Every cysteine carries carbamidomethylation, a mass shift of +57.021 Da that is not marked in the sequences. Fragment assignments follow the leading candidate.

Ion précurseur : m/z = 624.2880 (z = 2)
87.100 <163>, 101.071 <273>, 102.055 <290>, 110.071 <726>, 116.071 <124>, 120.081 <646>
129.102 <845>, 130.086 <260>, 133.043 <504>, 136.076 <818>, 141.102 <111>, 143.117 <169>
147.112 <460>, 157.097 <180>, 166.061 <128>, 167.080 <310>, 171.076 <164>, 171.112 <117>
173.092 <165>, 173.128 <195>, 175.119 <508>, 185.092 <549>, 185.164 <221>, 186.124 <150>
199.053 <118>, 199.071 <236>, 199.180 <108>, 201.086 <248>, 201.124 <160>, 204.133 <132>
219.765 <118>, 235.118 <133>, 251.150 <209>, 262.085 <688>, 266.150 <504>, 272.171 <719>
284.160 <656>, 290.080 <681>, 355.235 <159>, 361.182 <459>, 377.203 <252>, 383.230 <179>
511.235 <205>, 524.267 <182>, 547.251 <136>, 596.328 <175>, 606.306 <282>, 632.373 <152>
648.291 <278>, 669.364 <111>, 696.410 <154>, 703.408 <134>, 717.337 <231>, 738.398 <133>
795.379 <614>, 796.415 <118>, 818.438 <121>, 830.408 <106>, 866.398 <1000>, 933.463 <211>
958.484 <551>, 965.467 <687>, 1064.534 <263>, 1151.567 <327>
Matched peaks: Imm-E (102.055) | Imm-F (120.081) | y1-H2O (129.102) | y1-NH3 (130.086) | a1 (133.043) | Imm-Y (136.076) | y1 (147.112) | a2 (262.085) | b2 (290.080) | y3 (377.203) | y4 (524.267) | y6 (738.398) | y8 (958.484)
Leading candidate: CEYGLTFTEK
Confidence: 99%
Chemical formula: C55H82N12O19S; Calculated monoisotopic mass: 1246.5540 Da; Source protein: Non-selective voltage-gated ion channel VDAC2 (VDAC2, P45880); Residues: 76-85; Protein's organism: Homo sapiens; Specificity: one end was not made by the enzyme

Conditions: The sample is from Homo sapiens. The sample: material: frontal cortex; clinical group: normal. Digestion was done with trypsin. Peptides were fragmented with HCD and the spectra were recorded on Q Exactive HF.